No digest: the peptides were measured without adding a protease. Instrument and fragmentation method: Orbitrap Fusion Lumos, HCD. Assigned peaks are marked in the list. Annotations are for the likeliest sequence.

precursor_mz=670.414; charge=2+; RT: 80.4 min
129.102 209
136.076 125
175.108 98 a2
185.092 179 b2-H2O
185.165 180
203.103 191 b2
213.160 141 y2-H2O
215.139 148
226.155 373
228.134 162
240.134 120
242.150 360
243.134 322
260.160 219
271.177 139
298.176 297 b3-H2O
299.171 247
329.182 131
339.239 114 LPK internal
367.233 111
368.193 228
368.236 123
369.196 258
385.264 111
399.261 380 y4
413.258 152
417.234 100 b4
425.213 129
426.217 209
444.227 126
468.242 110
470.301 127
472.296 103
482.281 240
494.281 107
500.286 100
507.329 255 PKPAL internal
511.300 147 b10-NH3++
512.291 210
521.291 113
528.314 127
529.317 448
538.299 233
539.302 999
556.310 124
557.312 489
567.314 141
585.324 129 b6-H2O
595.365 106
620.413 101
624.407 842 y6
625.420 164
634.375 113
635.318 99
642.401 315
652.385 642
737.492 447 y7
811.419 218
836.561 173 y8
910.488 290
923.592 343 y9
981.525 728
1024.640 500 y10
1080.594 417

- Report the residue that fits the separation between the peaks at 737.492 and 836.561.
  The residue mass of valine (V) is 99.068, which matches the gap of 99.069.

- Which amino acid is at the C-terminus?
  Residue: valine (V).

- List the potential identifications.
  TTITSVLPKPALV (secure, 99%)
Likely co-fragmented peptide: KLLDPEDVAVQL/2 at m/z 670.38, with y2 260.16, b7 811.42, b8 910.49, b9 981.53, b10 1080.59